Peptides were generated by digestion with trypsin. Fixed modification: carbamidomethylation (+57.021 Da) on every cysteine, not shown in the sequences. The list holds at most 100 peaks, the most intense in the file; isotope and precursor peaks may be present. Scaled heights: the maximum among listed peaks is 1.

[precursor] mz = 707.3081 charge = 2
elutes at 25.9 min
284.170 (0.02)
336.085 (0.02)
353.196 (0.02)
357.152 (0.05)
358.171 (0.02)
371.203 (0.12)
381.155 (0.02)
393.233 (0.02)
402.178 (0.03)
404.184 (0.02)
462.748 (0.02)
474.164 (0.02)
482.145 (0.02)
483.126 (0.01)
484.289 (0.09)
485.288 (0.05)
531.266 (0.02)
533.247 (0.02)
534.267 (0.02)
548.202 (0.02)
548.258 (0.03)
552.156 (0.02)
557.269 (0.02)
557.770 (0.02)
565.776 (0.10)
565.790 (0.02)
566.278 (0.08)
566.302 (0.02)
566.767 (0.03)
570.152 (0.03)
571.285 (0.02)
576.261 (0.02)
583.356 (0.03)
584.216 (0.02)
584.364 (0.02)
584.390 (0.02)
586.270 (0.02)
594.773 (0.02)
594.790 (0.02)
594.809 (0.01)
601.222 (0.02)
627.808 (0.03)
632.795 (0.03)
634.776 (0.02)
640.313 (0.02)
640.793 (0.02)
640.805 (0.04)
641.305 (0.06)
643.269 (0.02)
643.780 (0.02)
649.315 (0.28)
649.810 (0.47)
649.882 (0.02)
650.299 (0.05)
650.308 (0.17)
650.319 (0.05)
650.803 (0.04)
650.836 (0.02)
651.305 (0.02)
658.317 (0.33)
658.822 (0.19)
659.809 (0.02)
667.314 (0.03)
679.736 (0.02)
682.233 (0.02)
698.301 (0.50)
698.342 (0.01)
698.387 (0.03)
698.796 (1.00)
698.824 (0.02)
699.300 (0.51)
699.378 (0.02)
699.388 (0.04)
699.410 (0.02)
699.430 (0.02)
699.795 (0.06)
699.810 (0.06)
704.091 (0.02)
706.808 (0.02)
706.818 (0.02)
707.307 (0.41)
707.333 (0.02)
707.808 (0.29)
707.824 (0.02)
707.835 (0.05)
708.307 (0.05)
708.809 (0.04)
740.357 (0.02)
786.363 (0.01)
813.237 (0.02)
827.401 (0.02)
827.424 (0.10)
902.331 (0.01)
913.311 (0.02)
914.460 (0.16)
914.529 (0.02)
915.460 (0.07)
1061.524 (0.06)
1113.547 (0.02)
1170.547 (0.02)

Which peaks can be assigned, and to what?
prec-NH3++ at 698.80 | prec-NH3++ M+1 at 699.30 | prec-H2O++ at 698.30 | prec++ at 707.31 | prec-H3PO4++ at 658.32 | prec++ M+1 at 707.81 | prec-H3PO4++ M+1 at 658.82 | y8 at 914.46 | y3 at 371.20 | y7 at 827.42 | y10-H3PO4++ at 565.78 | y4 at 484.29 | y10-H3PO4++ M+1 at 566.28 | y8 M+1 at 915.46 | y9 at 1061.52 | prec++ M+2 at 708.31 | y4 M+1 at 485.29 | prec++ M+3 at 708.81 | b5-NH3 at 570.15 | y6 at 698.39 | b4-H3PO4 at 402.18 | y5 at 583.36 | y11++ at 643.27 | b8-NH3 at 913.31 | y3-H2O at 353.20 | y2 at 284.17 | y5 M+1 at 584.36 | y9++ at 531.27 | b7-H2O at 813.24 | b4-H2O at 482.15 | b4-NH3 at 483.13

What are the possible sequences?
QGS[+79.9663]FSEDVISHK, probability 99%

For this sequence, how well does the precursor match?
The error is +3.1 ppm relative to the theoretical m/z of 707.3059.

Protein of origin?
Microtubule-actin cross-linking factor 1, isoforms 1/2/3/4/5 (MACF1, Q9UPN3), residues 3925 to 3936.